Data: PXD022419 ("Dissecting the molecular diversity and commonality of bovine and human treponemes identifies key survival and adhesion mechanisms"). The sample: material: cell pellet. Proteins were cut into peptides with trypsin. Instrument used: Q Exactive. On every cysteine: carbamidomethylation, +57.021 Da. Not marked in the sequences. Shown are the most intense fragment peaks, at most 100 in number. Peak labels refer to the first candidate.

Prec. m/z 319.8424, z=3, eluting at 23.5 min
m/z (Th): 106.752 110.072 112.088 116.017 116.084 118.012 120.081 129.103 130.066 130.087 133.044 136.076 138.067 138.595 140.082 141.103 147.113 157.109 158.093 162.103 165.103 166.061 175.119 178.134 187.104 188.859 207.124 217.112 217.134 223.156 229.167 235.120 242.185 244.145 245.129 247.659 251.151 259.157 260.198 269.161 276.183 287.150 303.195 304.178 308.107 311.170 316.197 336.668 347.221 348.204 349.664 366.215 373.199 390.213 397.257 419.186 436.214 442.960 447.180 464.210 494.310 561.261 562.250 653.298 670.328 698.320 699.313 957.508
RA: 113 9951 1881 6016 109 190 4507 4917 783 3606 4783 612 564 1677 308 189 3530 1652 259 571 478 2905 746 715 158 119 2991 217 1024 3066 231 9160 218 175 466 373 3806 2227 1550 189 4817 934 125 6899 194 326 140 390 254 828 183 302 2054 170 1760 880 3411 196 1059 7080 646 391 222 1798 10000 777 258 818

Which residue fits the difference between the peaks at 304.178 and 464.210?
Taking the difference yields 160.032, in agreement with cysteine (C) with carbamidomethylation, residue mass 160.031.

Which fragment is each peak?
H immonium = 110.07, R-NH3 immonium = 112.09, F immonium = 120.08, y1-H2O = 129.10, y1-NH3 = 130.09, C(cam) immonium = 133.04, y1 = 147.11, PH-CO internal = 207.12, HL-CO internal = 223.16, PH internal = 235.12, y2-H2O = 242.19, y4(2+) = 247.66, HL internal = 251.15, y2 = 260.20, a2 = 276.18, b2-NH3 = 287.15, b2 = 304.18, FC internal = 308.11, PHL internal = 348.20, b5(2+) = 349.66, y3 = 397.26, a3 = 436.21, b3-NH3 = 447.18, b3 = 464.21, y4 = 494.31, b4 = 561.26, a5 = 670.33, b5 = 698.32, precursor = 957.51

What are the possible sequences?
RFCPHLK
Confidence: firm

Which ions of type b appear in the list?
b2, b3, b4 and b5.

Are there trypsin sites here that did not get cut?
Missed sites: 1, after R1.

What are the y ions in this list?
y1, y2, y3 and y4.